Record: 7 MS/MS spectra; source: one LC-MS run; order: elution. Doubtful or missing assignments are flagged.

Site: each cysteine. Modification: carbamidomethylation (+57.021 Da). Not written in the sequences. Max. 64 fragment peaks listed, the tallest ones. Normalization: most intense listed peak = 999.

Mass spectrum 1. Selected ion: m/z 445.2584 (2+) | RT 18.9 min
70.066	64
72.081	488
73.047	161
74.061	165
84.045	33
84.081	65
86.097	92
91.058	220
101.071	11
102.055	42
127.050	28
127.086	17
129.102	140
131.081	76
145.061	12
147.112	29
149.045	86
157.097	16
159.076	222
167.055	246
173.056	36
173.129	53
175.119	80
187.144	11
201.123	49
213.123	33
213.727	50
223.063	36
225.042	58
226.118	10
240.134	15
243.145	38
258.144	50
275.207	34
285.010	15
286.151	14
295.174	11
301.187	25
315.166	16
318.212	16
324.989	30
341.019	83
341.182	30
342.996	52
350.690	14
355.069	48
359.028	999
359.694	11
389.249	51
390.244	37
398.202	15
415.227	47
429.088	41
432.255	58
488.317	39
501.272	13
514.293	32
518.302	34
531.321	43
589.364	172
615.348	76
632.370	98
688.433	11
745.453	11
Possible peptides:
1. TGVTVNK[Carbamyl]K (high)
Error: -0.7 ppm
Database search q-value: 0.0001
Measured neutral mass: 888.502 Da
What each peak is: {"147.112": "y1 +K", "318.212": "y2 +K[Carbamyl]", "432.255": "y3 +N", "531.321": "y4 +V", "632.370": "y5 +T", "159.076": "b2 +TG", "258.144": "b3 +V", "129.102": "y1-H2O", "301.187": "y2-NH3", "415.227": "y3-NH3", "514.293": "y4-NH3", "615.348": "y5-NH3", "240.134": "b3-H2O", "341.182": "b4-H2O", "74.061": "a1", "131.081": "a2", "315.166": "internal-TVN", "72.081": "imm(V)", "84.081": "imm(K-NH3)"}

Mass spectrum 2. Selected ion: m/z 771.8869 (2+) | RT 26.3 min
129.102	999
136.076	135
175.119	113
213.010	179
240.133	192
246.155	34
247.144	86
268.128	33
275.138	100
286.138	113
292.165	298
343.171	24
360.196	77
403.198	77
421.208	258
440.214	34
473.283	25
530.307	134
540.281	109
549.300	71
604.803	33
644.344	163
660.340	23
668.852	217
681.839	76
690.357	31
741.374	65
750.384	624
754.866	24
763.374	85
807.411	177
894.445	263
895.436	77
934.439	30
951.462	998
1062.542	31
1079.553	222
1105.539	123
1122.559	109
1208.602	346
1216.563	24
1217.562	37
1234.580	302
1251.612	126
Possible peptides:
1. YKEK[Carbamyl]GSYNGLNAR (high)
Error: +0.4 ppm
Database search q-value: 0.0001
Measured neutral mass: 1541.759 Da
What each peak is: {"175.119": "y1 +R", "246.155": "y2 +A", "360.196": "y3 +N", "473.283": "y4 +L", "530.307": "y5 +G", "644.344": "y6 +N", "807.411": "y7 +Y", "894.445": "y8 +S", "951.462": "y9 +G", "1122.559": "y10 +K[Carbamyl]", "1251.612": "y11 +E", "690.357": "y12++ +K", "292.165": "b2 +YK", "421.208": "b3 +E", "343.171": "y3-NH3", "934.439": "y9-NH3", "1105.539": "y10-NH3", "1234.580": "y11-NH3", "681.839": "y12-NH3++", "275.138": "b2-NH3", "403.198": "b3-H2O", "763.374": "p-NH3++", "136.076": "imm(Y)"}

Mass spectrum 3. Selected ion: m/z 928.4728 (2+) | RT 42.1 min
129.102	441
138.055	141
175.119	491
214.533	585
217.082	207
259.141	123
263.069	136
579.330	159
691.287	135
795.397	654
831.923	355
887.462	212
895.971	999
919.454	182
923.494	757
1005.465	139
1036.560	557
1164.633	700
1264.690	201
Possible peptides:
1. SEIDM[Oxidation]VQIKSEFERK isolated at M+1 (high)
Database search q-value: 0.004
Measured neutral mass: 1854.931 Da (M+1 peak)
What each peak is: {"579.330": "y4", "795.397": "y6 +SE", "923.494": "y7 +K", "1164.633": "y9 +QI", "217.082": "b2 +SE", "691.287": "b6", "129.102": "y1-H2O", "895.971": "p-CH4SO++", "919.454": "p-NH3++", "263.069": "internal-DM[Oxidation]"}

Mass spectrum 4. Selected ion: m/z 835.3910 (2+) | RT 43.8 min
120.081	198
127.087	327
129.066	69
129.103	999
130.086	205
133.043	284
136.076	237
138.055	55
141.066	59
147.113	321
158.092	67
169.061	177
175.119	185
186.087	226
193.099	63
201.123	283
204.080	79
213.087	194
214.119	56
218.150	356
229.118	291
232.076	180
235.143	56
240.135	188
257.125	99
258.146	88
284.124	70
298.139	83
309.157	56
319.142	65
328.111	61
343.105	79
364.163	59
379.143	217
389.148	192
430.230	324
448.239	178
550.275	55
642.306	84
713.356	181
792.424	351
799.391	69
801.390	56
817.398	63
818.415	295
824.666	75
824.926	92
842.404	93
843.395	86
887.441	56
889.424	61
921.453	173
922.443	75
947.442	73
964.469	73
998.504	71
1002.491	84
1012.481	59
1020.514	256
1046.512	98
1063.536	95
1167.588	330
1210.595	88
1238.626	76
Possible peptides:
1. [Carbamyl]-VECAFVESKETEAK (very low)
2. VECAFVESK[Carbamyl]ETEAK (very low)
The peaks do not settle the modification site.
Measured neutral mass: 1668.767 Da
What each peak is, assuming the first: {"147.113": "y1 +K", "218.150": "y2 +A", "448.239": "y4 +TE", "921.453": "y8", "1020.514": "y9 +V", "1167.588": "y10 +F", "1238.626": "y11 +A", "129.103": "y1-H2O", "130.086": "y1-NH3", "201.123": "y2-NH3", "430.230": "y4-H2O", "379.143": "internal-CAF", "120.081": "imm(F)", "133.043": "imm(C(cam))"}

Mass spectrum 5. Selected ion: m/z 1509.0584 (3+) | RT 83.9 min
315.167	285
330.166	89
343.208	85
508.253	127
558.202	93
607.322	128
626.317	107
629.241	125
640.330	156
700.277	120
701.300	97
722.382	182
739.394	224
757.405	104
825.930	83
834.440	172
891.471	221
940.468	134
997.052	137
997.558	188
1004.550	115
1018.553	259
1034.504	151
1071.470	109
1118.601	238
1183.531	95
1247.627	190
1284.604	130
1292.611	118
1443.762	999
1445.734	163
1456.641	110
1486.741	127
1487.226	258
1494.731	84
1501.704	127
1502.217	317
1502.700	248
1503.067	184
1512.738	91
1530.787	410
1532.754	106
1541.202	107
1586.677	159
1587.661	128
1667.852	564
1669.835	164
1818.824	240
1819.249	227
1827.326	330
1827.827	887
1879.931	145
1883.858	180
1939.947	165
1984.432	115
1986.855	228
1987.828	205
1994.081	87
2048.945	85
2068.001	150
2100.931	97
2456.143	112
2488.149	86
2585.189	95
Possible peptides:
1. LNSLETVIPFEYDRFDLCQDTSPDHSPVENLGQVVFGER isolated at M+2 (moderate)
2. LNSLETVIPFEYDRFDLCQ[Deamidated]DTSPDHSPVENLGQVVFGER isolated at M+1 (very low)
A deamidated peptide is hard to tell from a heavier isotope of the unmodified one.
Measured neutral mass: 4524.153 Da (M+2 peak)
What each peak is, assuming the first: {"508.253": "y4", "607.322": "y5 +V", "834.440": "y7 +QV", "891.471": "y8 +G", "1004.550": "y9 +L", "1118.601": "y10 +N", "1247.627": "y11 +E", "1443.762": "y13 +PV", "722.382": "y13++", "1530.787": "y14 +S", "1667.852": "y15 +H", "1879.931": "y17 +PD", "940.468": "y17++", "2068.001": "y19 +TS", "1034.504": "y19++", "1292.611": "y23++", "1501.704": "y26++ +RFD", "1827.326": "y31++", "1883.858": "y32++ +I", "315.167": "b3 +LNS", "757.405": "b7", "1939.947": "b16", "2456.143": "b20", "825.930": "y15-NH3++", "1818.824": "y31-NH3++", "640.330": "b6-H2O", "739.394": "b7-H2O", "1502.700": "p-NH3+++", "330.166": "internal-SLE", "1502.217": "y26++ isotope", "1827.827": "y31++ isotope"}

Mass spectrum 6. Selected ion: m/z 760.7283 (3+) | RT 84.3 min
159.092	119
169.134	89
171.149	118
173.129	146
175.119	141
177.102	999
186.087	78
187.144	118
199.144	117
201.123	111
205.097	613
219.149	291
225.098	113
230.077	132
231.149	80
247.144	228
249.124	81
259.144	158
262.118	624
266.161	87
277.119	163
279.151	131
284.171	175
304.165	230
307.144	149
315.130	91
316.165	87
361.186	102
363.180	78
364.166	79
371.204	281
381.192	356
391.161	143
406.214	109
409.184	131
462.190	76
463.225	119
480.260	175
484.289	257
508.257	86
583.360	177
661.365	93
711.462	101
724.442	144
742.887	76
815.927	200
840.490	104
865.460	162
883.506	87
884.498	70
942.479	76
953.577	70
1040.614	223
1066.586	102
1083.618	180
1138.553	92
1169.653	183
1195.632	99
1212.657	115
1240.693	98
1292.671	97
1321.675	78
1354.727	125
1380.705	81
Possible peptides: unassigned
Measured neutral mass: 2279.163 Da

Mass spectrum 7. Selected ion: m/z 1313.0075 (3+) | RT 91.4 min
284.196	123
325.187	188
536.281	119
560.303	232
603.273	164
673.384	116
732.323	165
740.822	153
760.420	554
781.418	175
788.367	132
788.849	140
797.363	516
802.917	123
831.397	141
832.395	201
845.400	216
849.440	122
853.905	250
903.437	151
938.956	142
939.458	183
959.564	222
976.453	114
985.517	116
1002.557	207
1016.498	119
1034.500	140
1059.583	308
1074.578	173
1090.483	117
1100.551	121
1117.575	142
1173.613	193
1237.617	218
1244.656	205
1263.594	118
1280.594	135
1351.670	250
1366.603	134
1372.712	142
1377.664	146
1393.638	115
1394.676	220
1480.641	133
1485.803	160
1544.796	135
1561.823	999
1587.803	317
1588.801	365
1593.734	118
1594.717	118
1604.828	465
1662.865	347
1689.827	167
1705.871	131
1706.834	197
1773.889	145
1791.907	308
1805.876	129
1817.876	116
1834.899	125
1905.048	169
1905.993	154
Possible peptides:
1. AELKCETSGNFENLLVALLETPINYDAK[Carbamyl]SINDAIK (high)
Error: +4.6 ppm
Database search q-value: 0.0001
Measured neutral mass: 3936.001 Da
What each peak is: {"560.303": "y5", "673.384": "y6 +I", "760.420": "y7 +S", "1002.557": "y9 +AK[Carbamyl]", "1117.575": "y10 +D", "1394.676": "y12 +NY", "1604.828": "y14 +PI", "802.917": "y14++", "1705.871": "y15 +T", "1834.899": "y16 +E", "832.395": "b7", "976.453": "b9 +SG", "1090.483": "b10 +N", "1366.603": "b12 +FE", "1480.641": "b13 +N", "740.822": "b13++", "1593.734": "b14 +L", "797.363": "b14++", "853.905": "b15++ +L", "1805.876": "b16 +V", "903.437": "b16++", "938.956": "b17++ +A", "985.517": "y9-NH3", "1100.551": "y10-NH3", "1377.664": "y12-NH3", "1587.803": "y14-NH3", "1817.876": "y16-NH3", "1544.796": "y28-NH3++", "788.367": "b14-H2O++", "788.849": "b14-NH3++", "845.400": "b15-NH3++", "284.196": "internal-LVA", "325.187": "internal-PIN", "603.273": "internal-PINYD", "939.458": "b17++ isotope", "1588.801": "y14-NH3 isotope"}

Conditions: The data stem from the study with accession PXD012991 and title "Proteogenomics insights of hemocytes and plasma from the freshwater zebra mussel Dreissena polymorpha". The biological source of the sample is Dreissena polymorpha. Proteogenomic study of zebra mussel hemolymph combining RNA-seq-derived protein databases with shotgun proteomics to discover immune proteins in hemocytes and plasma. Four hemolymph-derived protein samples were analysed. Digestion was done with trypsin. MS instrument: Q Exactive.